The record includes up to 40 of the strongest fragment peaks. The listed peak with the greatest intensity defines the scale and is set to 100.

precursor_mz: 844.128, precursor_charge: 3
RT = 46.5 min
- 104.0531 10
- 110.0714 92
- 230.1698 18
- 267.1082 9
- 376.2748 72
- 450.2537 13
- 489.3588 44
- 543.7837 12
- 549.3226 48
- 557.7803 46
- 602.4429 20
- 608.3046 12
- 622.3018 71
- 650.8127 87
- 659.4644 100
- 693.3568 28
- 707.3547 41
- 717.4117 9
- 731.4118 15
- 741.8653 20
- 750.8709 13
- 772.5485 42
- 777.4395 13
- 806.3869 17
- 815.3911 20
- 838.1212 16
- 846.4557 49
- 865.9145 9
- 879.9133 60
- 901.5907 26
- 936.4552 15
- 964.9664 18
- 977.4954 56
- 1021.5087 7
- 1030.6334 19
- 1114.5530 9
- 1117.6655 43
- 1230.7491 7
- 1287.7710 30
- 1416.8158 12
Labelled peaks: y1 376.2748, y2 489.3588, y3 602.4429, y4 659.4644, y5 772.5485, y6 901.5907, y7 1030.6334, y8 1117.6655, y9 1230.7491, y10 1287.7710, y11 1416.8158, y12++ 777.4395, b2 450.2537, b3 549.3226, b5 717.4117, b6 846.4557, b7 977.4954, b8 1114.5530, b8++ 557.7803, b9++ 622.3018, b10++ 650.8127, b11++ 707.3547, b12++ 750.8709, b13++ 815.3911, b14++ 879.9133, b15++ 936.4552, b16++ 964.9664, b17++ 1021.5087, b12-H2O++ 741.8653, b13-H2O++ 806.3869, precursor-H2O+++ 838.1212, HE internal 267.1082, immonium M 104.0531, immonium H 110.0714, whole tag 230.1698
Proposed sequence: [TMT6plex]-GYVPAEMHEGLSEEIGLIK[TMT6plex]
Match probability: 99%
Not ruled out: -
Chemical formula: C108[13C]8H186N24[15N]2O34S; Calculated mass: 2529.3555 Da; Share of listed intensity explained: 94%; Protein: DNA-directed RNA polymerase subunit alpha (rpoA, A0A6P1ZEJ3); Residues: 161-179; Species: Oceanidesulfovibrio marinus

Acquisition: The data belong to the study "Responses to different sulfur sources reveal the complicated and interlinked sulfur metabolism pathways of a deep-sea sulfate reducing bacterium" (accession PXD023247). The sample comes from Oceanidesulfovibrio marinus. The proteins were cleaved with trypsin. Spectra were acquired by HCD fragmentation; the instrument was Q Exactive Plus.